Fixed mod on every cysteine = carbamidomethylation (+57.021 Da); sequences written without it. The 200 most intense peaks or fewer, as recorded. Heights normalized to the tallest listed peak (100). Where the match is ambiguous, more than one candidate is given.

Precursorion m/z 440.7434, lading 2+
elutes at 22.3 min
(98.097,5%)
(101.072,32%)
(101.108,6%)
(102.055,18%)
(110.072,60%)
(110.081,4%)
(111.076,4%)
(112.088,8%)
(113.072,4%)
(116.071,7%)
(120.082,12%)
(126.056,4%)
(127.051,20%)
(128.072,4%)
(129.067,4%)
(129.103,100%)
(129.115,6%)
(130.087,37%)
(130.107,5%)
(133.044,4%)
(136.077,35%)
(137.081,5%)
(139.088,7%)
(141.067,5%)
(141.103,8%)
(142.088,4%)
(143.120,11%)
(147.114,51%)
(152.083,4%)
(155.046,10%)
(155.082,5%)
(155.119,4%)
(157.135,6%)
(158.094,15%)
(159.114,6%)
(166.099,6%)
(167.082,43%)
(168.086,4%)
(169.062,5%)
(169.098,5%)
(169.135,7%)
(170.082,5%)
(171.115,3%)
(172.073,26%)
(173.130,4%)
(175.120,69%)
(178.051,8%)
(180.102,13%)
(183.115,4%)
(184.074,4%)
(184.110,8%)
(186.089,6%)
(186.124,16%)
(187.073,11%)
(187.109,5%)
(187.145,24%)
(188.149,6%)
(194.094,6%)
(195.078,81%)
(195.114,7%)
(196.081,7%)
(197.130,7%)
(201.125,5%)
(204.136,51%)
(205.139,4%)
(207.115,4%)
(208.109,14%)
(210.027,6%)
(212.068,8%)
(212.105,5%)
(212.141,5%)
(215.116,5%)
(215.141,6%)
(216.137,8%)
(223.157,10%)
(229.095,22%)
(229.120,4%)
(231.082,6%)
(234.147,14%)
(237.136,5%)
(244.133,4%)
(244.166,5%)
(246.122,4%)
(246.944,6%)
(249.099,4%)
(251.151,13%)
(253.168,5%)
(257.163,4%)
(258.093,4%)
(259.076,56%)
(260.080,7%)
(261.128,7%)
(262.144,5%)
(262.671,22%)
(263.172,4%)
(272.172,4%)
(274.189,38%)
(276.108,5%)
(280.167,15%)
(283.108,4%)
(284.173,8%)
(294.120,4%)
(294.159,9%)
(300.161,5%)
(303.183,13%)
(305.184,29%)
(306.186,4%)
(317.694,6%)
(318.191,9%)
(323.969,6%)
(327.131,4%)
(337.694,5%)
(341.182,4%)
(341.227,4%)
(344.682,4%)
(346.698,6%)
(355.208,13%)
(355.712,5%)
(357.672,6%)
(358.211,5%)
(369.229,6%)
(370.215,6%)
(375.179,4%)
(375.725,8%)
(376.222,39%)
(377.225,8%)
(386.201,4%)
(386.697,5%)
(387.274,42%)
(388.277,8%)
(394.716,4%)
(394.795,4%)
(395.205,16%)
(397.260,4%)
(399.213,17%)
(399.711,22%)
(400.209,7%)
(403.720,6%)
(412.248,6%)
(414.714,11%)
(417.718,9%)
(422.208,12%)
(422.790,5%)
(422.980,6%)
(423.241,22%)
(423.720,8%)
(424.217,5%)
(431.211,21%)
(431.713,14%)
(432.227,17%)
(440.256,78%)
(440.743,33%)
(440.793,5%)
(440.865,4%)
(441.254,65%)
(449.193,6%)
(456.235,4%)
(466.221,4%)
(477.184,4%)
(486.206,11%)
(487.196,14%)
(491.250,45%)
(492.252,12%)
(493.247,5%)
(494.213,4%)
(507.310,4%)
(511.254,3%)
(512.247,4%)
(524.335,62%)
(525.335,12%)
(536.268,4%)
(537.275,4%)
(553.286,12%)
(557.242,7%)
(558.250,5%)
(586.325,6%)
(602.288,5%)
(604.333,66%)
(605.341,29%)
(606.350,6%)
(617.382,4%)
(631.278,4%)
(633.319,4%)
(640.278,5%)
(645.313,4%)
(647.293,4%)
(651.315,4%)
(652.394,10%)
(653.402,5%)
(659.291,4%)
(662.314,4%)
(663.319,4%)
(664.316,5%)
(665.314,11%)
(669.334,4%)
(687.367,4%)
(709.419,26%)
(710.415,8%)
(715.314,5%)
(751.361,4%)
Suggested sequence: GNGQHIVR
Estimated probability: 0.99
Formula: C36H61N15O11
Calculated mass: 879.4675 Da
Explained intensity: 25%
Backbone bonds with an ion: 6 of 7
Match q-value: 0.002
Precursor neutral mass: 879.472 Da
Peptide ends: one end was not made by the enzyme
Order not shown by the fragments: G1-N2
Fragment annotation: 101.072 is Q immonium, 110.072 is H immonium, 111.076 is H immonium iso1, 112.088 is R-NH3 immonium, 129.115 is R immonium, 155.046 is b_2-NH3, 158.094 is y_1-NH3, 172.073 is b_2, 175.120 is y_1, 212.068 is b_3-NH3, 229.095 is b_3, 257.163 is y_2-NH3, 262.671 is y_4^2, 263.172 is y_4^2 iso1, 274.189 is y_2, 318.191 is y_5-NH3^2, 344.682 is b_7-H2O^2, 346.698 is y_6-NH3^2, 355.208 is y_6^2, 355.712 is y_6^2 iso1, 387.274 is y_3, 388.277 is y_3 iso1, 403.720 is y_7-NH3^2, 432.227 is p-NH3^2, 440.743 is p^2, 466.221 is a_5, 477.184 is b_5-NH3, 494.213 is b_5, 507.310 is y_4-NH3, 524.335 is y_4, 525.335 is y_4 iso1, 652.394 is y_5, 653.402 is y_5 iso1, 709.419 is y_6

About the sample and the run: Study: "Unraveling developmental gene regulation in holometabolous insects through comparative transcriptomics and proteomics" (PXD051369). The biological material was derived from Bombyx mori. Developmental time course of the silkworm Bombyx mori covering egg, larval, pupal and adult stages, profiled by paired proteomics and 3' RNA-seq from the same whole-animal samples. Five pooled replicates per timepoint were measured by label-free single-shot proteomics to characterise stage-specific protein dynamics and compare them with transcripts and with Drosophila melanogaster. Sample details: material: whole animal; time: egg, freshly laid (white); stage: egg. Protease used: trypsin. Fragmentation: HCD; instrument: Orbitrap Exploris 480.